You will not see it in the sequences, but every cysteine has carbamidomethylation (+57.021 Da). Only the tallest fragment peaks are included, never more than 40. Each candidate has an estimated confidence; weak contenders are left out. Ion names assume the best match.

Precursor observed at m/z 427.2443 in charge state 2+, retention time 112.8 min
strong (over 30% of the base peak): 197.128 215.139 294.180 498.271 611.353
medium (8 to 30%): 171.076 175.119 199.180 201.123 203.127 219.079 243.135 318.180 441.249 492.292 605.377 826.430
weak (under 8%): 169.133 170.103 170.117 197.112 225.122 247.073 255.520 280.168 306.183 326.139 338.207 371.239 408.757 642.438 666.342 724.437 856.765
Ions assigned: [(498.27, "y4"), (215.14, "a2"), (611.35, "y5"), (294.18, "y2"), (441.25, "y3"), (318.18, "int IGF"), (243.14, "b2"), (306.18, "y5(2+)"), (724.44, "y6"), (225.12, "b2-18"), (338.21, "b3-18")]
Ranking:
1. EIIGFFK: secure
Modifications: none
Chemical formula: C43H64N8O10
Theoretical neutral mass: 852.4745 Da
Precursor mass error: -0.6 ppm
Intensity explained: 53%
From protein: CRISPR associated protein Cas6 C-terminal domain-containing protein (aq_383, O66704)
Precursor neutral mass: 852.474 Da
Stretches of unproven order: F6-K7

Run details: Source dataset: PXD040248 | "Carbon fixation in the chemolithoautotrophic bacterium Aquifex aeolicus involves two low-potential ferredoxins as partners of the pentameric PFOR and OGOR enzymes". The analysed material came from Aquifex aeolicus. Recorded for this sample: strain: VF5; material: cells; medium: SME mineral medium with thiosulfate under H2/CO2; time: late exponential phase; extract: total protein extract (5% SDS), S-Trap digestion. Peptides were generated by digestion with trypsin. Fragment spectra were generated by HCD and measured on Q Exactive.